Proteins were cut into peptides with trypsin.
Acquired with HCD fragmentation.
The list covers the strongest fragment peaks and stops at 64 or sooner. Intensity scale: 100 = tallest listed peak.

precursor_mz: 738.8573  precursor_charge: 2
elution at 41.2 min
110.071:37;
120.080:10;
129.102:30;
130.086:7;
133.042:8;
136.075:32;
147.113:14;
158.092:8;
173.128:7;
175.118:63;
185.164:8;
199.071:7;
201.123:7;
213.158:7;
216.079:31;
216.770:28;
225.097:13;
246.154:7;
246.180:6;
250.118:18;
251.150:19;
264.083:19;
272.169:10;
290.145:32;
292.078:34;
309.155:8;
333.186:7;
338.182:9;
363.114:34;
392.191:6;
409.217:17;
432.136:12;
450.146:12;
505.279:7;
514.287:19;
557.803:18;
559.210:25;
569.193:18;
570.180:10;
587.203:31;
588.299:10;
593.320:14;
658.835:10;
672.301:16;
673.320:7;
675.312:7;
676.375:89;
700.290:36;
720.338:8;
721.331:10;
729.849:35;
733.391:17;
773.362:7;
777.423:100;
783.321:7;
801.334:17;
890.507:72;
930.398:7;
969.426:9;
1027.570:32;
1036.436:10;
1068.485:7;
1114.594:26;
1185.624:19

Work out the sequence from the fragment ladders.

Precursor m/z 738.8573 at 2+ works out to 1475.700 Da neutral mass.

y series, C-terminal residue first, counted from water plus a proton (19.018):
y1 175.118: +156.100 = R
y2 246.154: +71.036 = A
y3 409.217: +163.063 = Y
y ion 676.375: +267.158 = unidentified residues
y ion 777.423: +101.048 = T
y ion 890.507: +113.084 = L/I
y ion 1027.570: +137.063 = H
y ion 1114.594: +87.024 = S
y ion 1185.624: +71.030 = A
From the final y ion to the whole peptide (MH+): 291.08 = a mass that would fit C(+57.02) + M

b-ion ladder, read starting at the N-terminus, from a single proton (1.007):
b2 292.078: +291.071 = a mass that would fit C(+57.02) + M
b3 363.114: +71.036 = A
b4 450.146: +87.032 = S
b5 587.203: +137.057 = H
b6 700.290: +113.087 = L/I
b7 801.334: +101.044 = T
b9 969.426: +168.092 = a mass that would fit A + P
b10 1068.485: +99.059 = V
From the final b ion to the full peptide (MH+, water subtracted): 390.21 = unidentified residues

Putting the steps together: [gap 291.071]ASHLT[gap 168.092]VYAR. This is not a full sequence. Mass does not tell L from I, so L stands for either.

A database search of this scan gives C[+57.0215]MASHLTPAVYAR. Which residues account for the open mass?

C[+57.0215]M weighs 291.071, for the gap of 291.071.
PA weighs 168.090, for the gap of 168.092.
Its calculated mass is 1475.701 Da, and the precursor gives 1475.700.

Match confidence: 0.99
Peaks accounted for:
175.118,y1
246.154,y2
409.217,y3
676.375,y6
777.423,y7
890.507,y8
1027.570,y9
514.287,y9^2+
1114.594,y10
557.803,y10^2+
1185.624,y11
593.320,y11^2+
658.835,y12^2+
292.078,b2
363.114,b3
450.146,b4
587.203,b5
700.290,b6
801.334,b7
969.426,b9
1068.485,b10
158.092,y1-NH3
392.191,y3-NH3
505.279,y9-H2O^2+
432.136,b4-H2O
569.193,b5-H2O
783.321,b7-H2O
133.042,a1
264.083,a2
559.210,a5
729.849,prec-H2O^2+
225.097,internal-SH
251.150,internal-HL
338.182,internal-SHL
110.071,H immonium
136.075,Y immonium